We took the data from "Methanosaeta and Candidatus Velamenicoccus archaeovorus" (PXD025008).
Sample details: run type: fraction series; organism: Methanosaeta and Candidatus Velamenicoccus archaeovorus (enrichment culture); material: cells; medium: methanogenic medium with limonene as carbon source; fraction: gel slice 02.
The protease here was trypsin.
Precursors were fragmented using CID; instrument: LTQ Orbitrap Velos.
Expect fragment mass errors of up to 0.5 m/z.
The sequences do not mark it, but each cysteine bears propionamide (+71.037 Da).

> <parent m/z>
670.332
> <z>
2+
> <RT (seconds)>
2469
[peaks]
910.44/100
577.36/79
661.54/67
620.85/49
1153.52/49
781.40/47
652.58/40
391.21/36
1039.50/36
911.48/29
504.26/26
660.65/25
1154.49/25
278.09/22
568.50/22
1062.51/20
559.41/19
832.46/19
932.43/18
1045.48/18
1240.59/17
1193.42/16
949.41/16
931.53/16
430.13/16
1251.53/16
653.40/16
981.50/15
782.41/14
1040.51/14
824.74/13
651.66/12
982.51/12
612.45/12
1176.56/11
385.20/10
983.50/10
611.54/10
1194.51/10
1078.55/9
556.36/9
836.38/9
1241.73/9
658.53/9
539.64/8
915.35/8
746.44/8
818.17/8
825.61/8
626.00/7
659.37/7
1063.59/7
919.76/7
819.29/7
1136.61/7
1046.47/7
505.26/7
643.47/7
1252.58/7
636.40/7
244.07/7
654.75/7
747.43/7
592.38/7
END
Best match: VSNEENYLLMK
Confidence in the match: 0.99
Modified residues: none
Formula: C58H94N14O20S
Monoisotopic mass: 1338.6490 Da
Matched intensity: 66%
Cleavages seen: 9 of 10
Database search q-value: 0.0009
Precursor neutral mass: 1338.649 Da
Peak labels: 278.09 = y2, 391.21 = y3, 430.13 = b4, 504.26 = y4, 505.26 = y4 M+1, 577.36 = y9++, 620.85 = y10++, 661.54 = parent-H2O++, 781.40 = y6, 782.41 = y6 M+1, 818.17 = b7-H2O, 836.38 = b7, 910.44 = y7, 911.48 = y7 M+1, 932.43 = b8-NH3, 949.41 = b8, 1039.50 = y8, 1040.51 = y8 M+1, 1045.48 = b9-NH3, 1046.47 = b9-NH3 M+1, 1062.51 = b9, 1063.59 = b9 M+1, 1136.61 = y9-NH3, 1153.52 = y9, 1154.49 = y9 M+1, 1176.56 = b10-NH3, 1193.42 = b10, 1194.51 = b10 M+1, 1240.59 = y10, 1241.73 = y10 M+1